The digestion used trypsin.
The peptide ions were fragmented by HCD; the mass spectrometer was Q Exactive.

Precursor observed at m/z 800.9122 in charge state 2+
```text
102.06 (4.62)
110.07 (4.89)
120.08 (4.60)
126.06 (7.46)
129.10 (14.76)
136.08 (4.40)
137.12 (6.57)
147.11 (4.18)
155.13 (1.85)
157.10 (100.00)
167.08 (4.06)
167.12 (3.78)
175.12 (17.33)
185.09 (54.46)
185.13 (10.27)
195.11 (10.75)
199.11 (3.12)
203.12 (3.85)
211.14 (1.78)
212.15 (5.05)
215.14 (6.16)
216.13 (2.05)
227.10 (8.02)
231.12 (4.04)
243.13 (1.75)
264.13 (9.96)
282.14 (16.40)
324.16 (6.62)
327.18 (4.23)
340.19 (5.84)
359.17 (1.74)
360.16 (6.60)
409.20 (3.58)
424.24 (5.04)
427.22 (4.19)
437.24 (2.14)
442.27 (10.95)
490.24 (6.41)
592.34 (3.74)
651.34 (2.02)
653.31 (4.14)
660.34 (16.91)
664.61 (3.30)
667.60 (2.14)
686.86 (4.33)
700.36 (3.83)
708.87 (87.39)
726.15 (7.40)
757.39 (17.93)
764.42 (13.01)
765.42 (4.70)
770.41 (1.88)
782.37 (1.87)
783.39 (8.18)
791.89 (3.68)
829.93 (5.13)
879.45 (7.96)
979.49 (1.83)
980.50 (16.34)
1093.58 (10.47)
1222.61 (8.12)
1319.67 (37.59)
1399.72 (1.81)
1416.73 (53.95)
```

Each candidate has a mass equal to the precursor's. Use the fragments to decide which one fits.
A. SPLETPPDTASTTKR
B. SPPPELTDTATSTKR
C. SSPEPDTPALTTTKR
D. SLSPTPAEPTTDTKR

The answer is B.

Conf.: 99%
Explained peaks:
157.10: a2
708.87: y13²⁺
185.09: b2
1416.73: y13
1319.67: y12
757.39: y14²⁺
175.12: y1
660.34: y12²⁺
282.14: b3
980.50: y9
764.42: y7
195.11: internal PP
1093.58: y10
264.13: b3-H2O
227.10: internal PE
879.45: y8
324.16: internal PPE
215.14: internal LT
340.19: internal PEL
102.06: immonium E
653.31: internal PPELTD
167.08: b2-H2O
700.36: y13-NH3²⁺
167.12: internal PP-CO
592.34: y5
199.11: internal PE-CO
437.24: internal PPEL
651.34: y12-H2O²⁺
243.13: internal EL